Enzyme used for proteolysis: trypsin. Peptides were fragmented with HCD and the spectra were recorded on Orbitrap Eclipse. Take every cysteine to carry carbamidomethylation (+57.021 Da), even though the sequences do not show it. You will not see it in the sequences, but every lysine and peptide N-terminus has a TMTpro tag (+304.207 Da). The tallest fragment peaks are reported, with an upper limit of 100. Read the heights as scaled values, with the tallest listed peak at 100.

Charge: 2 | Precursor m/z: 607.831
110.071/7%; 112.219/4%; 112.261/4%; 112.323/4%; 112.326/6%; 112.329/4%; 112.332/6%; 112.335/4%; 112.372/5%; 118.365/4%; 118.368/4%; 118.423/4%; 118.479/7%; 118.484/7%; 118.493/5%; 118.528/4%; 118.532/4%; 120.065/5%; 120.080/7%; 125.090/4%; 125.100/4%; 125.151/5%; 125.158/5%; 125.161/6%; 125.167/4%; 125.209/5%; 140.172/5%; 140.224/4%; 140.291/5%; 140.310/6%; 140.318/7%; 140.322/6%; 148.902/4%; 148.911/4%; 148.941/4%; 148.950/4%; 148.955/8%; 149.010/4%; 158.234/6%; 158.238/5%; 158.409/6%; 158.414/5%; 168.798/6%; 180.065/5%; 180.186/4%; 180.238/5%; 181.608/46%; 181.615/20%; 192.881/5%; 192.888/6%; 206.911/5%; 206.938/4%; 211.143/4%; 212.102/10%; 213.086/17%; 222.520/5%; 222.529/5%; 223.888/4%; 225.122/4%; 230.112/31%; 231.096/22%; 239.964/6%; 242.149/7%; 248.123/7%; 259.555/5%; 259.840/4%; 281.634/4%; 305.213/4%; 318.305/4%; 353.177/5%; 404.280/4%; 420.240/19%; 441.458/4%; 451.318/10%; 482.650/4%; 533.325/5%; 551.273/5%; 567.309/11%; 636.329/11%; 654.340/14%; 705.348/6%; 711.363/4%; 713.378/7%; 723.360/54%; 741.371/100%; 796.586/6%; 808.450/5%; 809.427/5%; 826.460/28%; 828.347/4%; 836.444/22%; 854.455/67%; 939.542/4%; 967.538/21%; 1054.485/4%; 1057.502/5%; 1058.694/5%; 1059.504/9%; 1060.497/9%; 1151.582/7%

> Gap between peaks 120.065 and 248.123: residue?
The gap comes to 128.058. The residue that fits is glutamine (Q), residue mass 128.059.

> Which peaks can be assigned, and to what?
120.065: y1+
120.080: imm F
230.112: y2-H2O+
231.096: y2-NH3+
242.149: internal-IQ
248.123: y2+
305.213: tag ion
420.240: b1+
567.309: b2+
636.329: b3-H2O+
654.340: b3+
713.378: a4+
723.360: b4-H2O+
741.371: b4+
826.460: a5+
836.444: b5-H2O+
854.455: b5+
939.542: a6+
967.538: b6+

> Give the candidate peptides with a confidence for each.
1. DFSSIIQT (confident)

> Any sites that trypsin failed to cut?
The peptide contains none.